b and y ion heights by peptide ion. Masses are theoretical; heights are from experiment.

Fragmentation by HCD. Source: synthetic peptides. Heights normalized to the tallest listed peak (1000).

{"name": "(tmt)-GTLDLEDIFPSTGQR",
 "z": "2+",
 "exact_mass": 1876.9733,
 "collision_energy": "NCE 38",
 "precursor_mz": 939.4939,
 "mzs": [175.119, 287.192, 303.178, 360.199, 388.239, 461.247, 501.323, 548.279, 616.350, 645.331, 729.434, 792.400, 858.477, 905.484, 973.504, 1020.511, 1086.588, 1149.553, 1233.656, 1262.638, 1377.664, 1490.749, 1591.796],
 "intensities": [410, 260, 40, 140, 380, 80, 190, 50, 1000, 340, 130, 150, 130, 520, 660, 110, 160, 60, 90, 180, 50, 20, 10],
 "annotation": ["y1", "b1", "y2", "y3", "b2", "y4", "b3", "y5", "b4", "y6", "b5", "y7", "b6", "y8", "b7", "y9", "b8", "y10", "b9", "y11", "y12", "y13", "y14"]}

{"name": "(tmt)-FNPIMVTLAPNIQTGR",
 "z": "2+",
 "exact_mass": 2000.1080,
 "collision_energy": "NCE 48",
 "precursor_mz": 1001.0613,
 "mzs": [175.119, 232.140, 333.188, 377.239, 461.247, 491.282, 574.331, 588.334, 701.418, 785.426, 832.459, 856.464, 931.527, 969.548, 1032.575, 1070.595, 1169.664, 1300.704, 1413.788, 1510.841],
 "intensities": [240, 90, 110, 770, 80, 1000, 70, 340, 340, 180, 240, 80, 70, 60, 40, 70, 50, 50, 20, 30],
 "annotation": ["y1", "y2", "y3", "b1", "y4", "b2", "y5", "b3", "b4", "y7", "b5", "y8", "b6", "y9", "b7", "y10", "y11", "y12", "y13", "y14"]}

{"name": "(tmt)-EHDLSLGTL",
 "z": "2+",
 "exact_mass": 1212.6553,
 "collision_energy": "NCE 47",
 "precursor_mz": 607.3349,
 "mzs": [132.102, 233.150, 359.213, 362.695, 406.211, 496.272, 611.299, 724.383, 811.415],
 "intensities": [128, 103, 462, 115, 115, 321, 1000, 115, 90],
 "annotation": ["y1", "y2", "b1", "b4++", "b5++", "b2", "b3", "b4", "b5"]}

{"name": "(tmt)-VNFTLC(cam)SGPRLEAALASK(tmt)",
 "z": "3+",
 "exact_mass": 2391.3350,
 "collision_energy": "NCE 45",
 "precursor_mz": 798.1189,
 "mzs": [329.239, 376.276, 443.282, 463.308, 534.345, 590.350, 642.896, 647.429, 671.406, 681.364, 691.398, 714.922, 718.466, 789.503, 802.427, 804.482, 837.945, 851.480, 918.546, 930.006, 964.512, 965.525, 1031.630, 1051.544, 1108.566, 1205.619, 1588.868],
 "intensities": [1000, 890, 940, 700, 640, 600, 20, 340, 30, 50, 790, 30, 280, 230, 90, 480, 50, 20, 180, 30, 270, 180, 90, 200, 220, 60, 40],
 "annotation": ["b1", "y1", "b2", "y2", "y3", "b3", "y10++", "y4", "y11++", "b10++", "b4", "y12++", "y5", "y6", "b12++", "b5", "b13++", "y14++", "y7", "b15++", "b6", "b16++", "y8", "b7", "b8", "b9", "y13"]}

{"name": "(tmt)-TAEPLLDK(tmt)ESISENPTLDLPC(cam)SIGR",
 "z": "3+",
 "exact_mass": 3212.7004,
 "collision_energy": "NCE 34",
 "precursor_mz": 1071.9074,
 "mzs": [175.119, 232.140, 331.218, 345.224, 402.255, 432.257, 531.298, 628.350, 663.905, 689.340, 728.427, 741.434, 771.943, 802.424, 828.485, 854.518, 872.001, 917.451, 936.522, 969.545, 993.543, 1030.535, 1092.594, 1123.088, 1131.583, 1206.649, 1228.635, 1342.212, 1342.678, 1471.721, 1520.302, 1558.753, 1671.837, 1758.869],
 "intensities": [150, 50, 200, 50, 150, 50, 525, 50, 50, 350, 125, 125, 150, 1000, 150, 100, 50, 125, 125, 300, 250, 75, 50, 100, 100, 175, 300, 100, 300, 50, 50, 175, 50, 50],
 "annotation": ["y1", "y2", "b1", "y3", "b2", "y4", "b3", "b4", "b8++", "y6", "b9++", "b5", "b10++", "y7", "b11++", "b6", "b12++", "y8", "b13++", "b7", "b14++", "y9", "b16++", "y18++", "y10", "b18++", "y11", "y22++", "y12", "y13", "b24++", "y14", "y15", "y16"]}

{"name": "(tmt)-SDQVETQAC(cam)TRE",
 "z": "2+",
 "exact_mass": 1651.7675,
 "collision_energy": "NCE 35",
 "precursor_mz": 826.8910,
 "mzs": [304.162, 317.202, 405.209, 432.229, 560.288, 565.240, 636.277, 659.356, 764.336, 788.399, 865.383, 889.446, 994.426, 1017.505, 1088.542, 1093.494, 1221.553, 1336.580],
 "intensities": [62, 219, 125, 1000, 375, 94, 62, 344, 94, 406, 219, 125, 94, 94, 94, 125, 125, 62],
 "annotation": ["y2", "b1", "y3", "b2", "b3", "y4", "y5", "b4", "y6", "b5", "y7", "b6", "y8", "b7", "b8", "y9", "y10", "y11"]}

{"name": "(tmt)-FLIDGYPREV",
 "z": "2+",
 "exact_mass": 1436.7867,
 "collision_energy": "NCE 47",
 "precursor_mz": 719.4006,
 "mzs": [118.086, 377.239, 403.230, 490.323, 500.283, 603.407, 663.346, 718.434, 720.367, 775.455, 835.394, 938.518, 948.479, 1061.563],
 "intensities": [40, 1000, 20, 730, 240, 160, 30, 410, 630, 270, 40, 30, 20, 10],
 "annotation": ["y1", "b1", "y3", "b2", "y4", "b3", "y5", "b4", "y6", "b5", "y7", "b6", "y8", "y9"]}

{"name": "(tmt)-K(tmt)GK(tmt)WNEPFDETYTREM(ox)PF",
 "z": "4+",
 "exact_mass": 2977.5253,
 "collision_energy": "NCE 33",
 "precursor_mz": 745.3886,
 "mzs": [166.086, 263.139, 294.218, 434.615, 477.629, 501.357, 509.980, 559.003, 594.397, 597.345, 640.359, 651.419, 674.042, 715.940, 728.396, 796.366, 814.112, 838.000, 857.127, 906.138, 959.429, 960.035, 1010.559, 1060.477, 1189.519, 1304.546],
 "intensities": [70, 440, 30, 200, 770, 40, 380, 260, 30, 1000, 330, 140, 160, 360, 40, 110, 40, 50, 130, 140, 100, 60, 50, 70, 70, 60],
 "annotation": ["y1", "y2", "b1++", "b5+++", "b6+++", "b3++", "b7+++", "b8+++", "b4++", "b9+++", "b10+++", "b5++", "b11+++", "b6++", "b12+++", "y6", "b14+++", "b8++", "b15+++", "b16+++", "y7", "b10++", "b11++", "y8", "y9", "y10"]}

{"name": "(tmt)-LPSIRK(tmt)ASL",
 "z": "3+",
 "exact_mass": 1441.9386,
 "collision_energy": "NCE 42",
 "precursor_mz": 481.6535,
 "mzs": [132.102, 219.134, 343.254, 398.766, 402.269, 440.307, 458.811, 502.327, 527.339, 550.853, 640.423, 647.429, 656.429, 796.524, 1100.699],
 "intensities": [90, 100, 1000, 100, 30, 30, 20, 30, 640, 700, 100, 180, 20, 70, 60],
 "annotation": ["y1", "y2", "b1", "b5++", "y5++", "b2", "y6++", "y7++", "b3", "y8++", "b4", "y4", "b8++", "b5", "y8"]}

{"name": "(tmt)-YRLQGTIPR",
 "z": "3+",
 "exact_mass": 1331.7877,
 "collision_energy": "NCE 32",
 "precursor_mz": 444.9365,
 "mzs": [175.119, 272.172, 275.171, 331.713, 385.256, 393.234, 395.742, 424.253, 470.788, 474.777, 486.303, 531.319, 543.325, 579.845, 662.419, 671.383, 784.468, 948.546, 1061.630],
 "intensities": [540, 450, 240, 70, 160, 180, 50, 40, 60, 700, 230, 1000, 870, 150, 190, 250, 200, 120, 50],
 "annotation": ["y1", "y2", "b2++", "b3++", "y3", "b1", "b4++", "b5++", "y8++", "b6++", "y4", "b7++", "y5", "b8++", "b3", "y6", "y7", "b6", "b7"]}

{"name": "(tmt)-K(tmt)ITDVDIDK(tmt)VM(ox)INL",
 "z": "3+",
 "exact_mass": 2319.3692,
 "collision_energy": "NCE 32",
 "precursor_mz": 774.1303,
 "mzs": [132.102, 246.145, 294.218, 350.760, 359.229, 401.284, 458.797, 506.264, 508.331, 565.845, 587.428, 622.387, 679.900, 858.529, 908.063, 916.587, 962.591, 981.581, 1015.655, 1038.123, 1077.618, 1130.682, 1190.702, 1358.793, 1404.797],
 "intensities": [30, 160, 70, 80, 40, 100, 1000, 30, 140, 880, 50, 140, 370, 210, 240, 50, 60, 150, 30, 40, 40, 60, 50, 40, 30],
 "annotation": ["y1", "y2", "b1++", "b2++", "y3", "b3++", "b4++", "y4", "b5++", "b6++", "b1", "b7++", "b8++", "b9++", "b10++", "b4", "y6", "b11++", "b5", "b12++", "y7", "b6", "y8", "b8", "y10"]}